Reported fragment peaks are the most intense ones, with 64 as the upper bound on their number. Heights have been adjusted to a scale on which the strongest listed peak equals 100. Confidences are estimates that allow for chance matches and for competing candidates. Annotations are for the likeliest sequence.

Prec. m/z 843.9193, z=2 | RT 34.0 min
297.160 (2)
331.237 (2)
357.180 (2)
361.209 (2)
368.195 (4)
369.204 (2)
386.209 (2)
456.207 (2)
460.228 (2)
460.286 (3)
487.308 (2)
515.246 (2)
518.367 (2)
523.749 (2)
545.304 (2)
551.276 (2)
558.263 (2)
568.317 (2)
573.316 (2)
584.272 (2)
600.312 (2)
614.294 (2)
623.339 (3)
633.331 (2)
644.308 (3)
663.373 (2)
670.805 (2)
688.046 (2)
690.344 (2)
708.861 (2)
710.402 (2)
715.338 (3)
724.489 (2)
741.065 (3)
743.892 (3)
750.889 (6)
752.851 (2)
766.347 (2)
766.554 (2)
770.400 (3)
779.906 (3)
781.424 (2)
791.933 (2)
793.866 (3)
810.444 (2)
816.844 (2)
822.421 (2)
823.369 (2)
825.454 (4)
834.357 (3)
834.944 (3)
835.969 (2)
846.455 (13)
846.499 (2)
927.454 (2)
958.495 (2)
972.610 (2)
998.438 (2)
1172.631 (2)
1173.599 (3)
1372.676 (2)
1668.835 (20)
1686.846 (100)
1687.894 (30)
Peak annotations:
1686.846 precursor
750.889 y(13)^2
368.195 b(4)-H2O
623.339 y(5)
715.338 b(7)
460.286 y(4)
770.400 y(14)-H2O^2
1372.676 y(12)
331.237 y(3)
386.209 b(4)
523.749 b(10)-H2O^2
515.246 b(5)
297.160 b(3)-H2O
614.294 b(11)^2
First choice: EGKAEEAYSVYELAK
Confidence: probable
Modifications: none; Elemental formula: C75H115N17O27; Intensity explained: 45%; Bond coverage: 8 of 14

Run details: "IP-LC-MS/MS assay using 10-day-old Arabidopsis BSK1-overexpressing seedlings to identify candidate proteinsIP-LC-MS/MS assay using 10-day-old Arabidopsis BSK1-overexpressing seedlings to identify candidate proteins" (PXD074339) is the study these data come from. The biological material was derived from Arabidopsis thaliana. Sample conditions: material: seedlings; time: 10 days; extract: anti-GFP immunoprecipitation. Protease: trypsin. The fragmentation method was CID, and the measurements were made on timsTOF Pro.